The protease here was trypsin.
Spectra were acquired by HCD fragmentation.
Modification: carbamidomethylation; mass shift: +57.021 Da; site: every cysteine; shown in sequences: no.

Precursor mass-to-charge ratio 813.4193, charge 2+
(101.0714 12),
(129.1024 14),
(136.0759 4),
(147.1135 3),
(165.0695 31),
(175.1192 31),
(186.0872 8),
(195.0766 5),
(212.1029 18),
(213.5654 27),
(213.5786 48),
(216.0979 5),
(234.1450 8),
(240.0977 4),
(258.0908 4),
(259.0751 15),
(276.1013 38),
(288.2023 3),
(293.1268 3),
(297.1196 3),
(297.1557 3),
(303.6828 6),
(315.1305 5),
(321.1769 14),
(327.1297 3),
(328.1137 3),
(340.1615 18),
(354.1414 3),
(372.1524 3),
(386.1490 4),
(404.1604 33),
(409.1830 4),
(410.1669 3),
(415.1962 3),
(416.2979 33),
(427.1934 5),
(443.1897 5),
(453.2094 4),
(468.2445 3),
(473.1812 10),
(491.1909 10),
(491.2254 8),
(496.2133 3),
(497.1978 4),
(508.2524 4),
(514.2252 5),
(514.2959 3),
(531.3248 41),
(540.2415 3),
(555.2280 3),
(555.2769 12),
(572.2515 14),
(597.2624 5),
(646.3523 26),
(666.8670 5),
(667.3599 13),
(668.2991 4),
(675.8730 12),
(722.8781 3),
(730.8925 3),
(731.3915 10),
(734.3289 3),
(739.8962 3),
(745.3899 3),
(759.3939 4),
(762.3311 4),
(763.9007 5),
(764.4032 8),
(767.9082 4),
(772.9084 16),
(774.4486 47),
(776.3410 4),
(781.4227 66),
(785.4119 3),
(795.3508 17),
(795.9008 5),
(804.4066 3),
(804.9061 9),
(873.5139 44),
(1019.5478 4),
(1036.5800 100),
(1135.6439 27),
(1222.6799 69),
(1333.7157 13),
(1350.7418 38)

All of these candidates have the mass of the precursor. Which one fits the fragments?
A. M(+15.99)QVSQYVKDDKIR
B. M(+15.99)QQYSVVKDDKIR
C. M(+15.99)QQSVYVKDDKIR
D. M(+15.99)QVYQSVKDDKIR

Candidate C.

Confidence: high
Ion assignments: imm. Q at 101.0714 | imm. Y at 136.0759 | y1+ at 175.1192 | b2-CH4SO+ at 212.1029 | QS internal at 216.0979 | b2-H2O+ at 258.0908 | b2-NH3+ at 259.0751 | b2+ at 276.1013 | y2+ at 288.2023 | b3-CH4SO+ at 340.1615 | b3-H2O+ at 386.1490 | b3+ at 404.1604 | y3+ at 416.2979 | b4-CH4SO+ at 427.1934 | b4-H2O+ at 473.1812 | b4+ at 491.1909 | y4-NH3+ at 514.2959 | y4+ at 531.3248 | b5-H2O+ at 572.2515 | b10-NH3++ at 597.2624 | y5+ at 646.3523 | y11-H2O++ at 666.8670 | y11-NH3++ at 667.3599 | y11++ at 675.8730 | y12-H2O++ at 730.8925 | y12-NH3++ at 731.3915 | y12++ at 739.8962 | y6+ at 774.4486 | p-CH4SO++ at 781.4227 | p-H2O++ at 804.4066 | p-NH3++ at 804.9061 | y7+ at 873.5139 | y8-NH3+ at 1019.5478 | y8+ at 1036.5800 | y9+ at 1135.6439 | y10+ at 1222.6799 | y11-NH3+ at 1333.7157 | y11+ at 1350.7418